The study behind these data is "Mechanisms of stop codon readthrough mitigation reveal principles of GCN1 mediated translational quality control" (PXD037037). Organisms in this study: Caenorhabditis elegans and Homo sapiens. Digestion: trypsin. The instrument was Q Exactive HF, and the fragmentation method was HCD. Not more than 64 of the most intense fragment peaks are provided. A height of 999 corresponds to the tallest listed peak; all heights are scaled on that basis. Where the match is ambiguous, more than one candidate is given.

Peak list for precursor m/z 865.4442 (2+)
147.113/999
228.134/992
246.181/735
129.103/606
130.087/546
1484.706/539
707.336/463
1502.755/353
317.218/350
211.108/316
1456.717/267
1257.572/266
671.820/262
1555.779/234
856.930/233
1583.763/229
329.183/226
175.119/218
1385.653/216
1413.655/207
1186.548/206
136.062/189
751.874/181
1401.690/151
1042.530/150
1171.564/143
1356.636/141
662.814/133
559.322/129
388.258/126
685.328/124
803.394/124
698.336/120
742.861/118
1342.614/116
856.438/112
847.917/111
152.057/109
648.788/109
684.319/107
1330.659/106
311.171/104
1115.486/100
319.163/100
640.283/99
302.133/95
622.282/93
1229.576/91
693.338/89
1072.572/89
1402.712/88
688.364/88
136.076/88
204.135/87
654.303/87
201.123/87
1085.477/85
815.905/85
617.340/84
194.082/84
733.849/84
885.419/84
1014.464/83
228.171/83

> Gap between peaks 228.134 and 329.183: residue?
Delta = 101.049; match: threonine (T) (residue mass 101.048).

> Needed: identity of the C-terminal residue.
Lysine [K].

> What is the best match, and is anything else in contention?
1. VQTAEEIRDEGNAAVK (99%)

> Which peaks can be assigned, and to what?
147.113: y_1; 228.134: b_2; 246.181: y_2; 129.103: y_1-H2O; 130.087: y_1-NH3; 1484.706: b_14; 707.336: b_13(2+); 1502.755: y_14; 317.218: y_3; 211.108: b_2-NH3; 671.820: b_12(2+); 1555.779: a_15; 856.930: prec-NH3(2+); 1583.763: b_15; 329.183: b_3; 1413.655: b_13; 751.874: y_14(2+); 1401.690: y_13; 1042.530: b_9; 1171.564: b_10; 662.814: b_12-H2O(2+); 559.322: y_6; 388.258: y_4; 803.394: y_8; 698.336: b_13-H2O(2+); 742.861: b_14(2+); 1342.614: b_12; 856.438: prec-H2O(2+); 1330.659: y_12; 311.171: b_3-H2O; 640.283: b_6-H2O; 302.133: int. TAE; 1072.572: y_10; 688.364: y_7; 815.905: y_15(2+); 733.849: b_14-H2O(2+); 228.171: y_2-H2O

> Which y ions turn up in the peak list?
y1, y2, y3, y4, y6, y7, y8, y10, y12, y13, y14 and y15.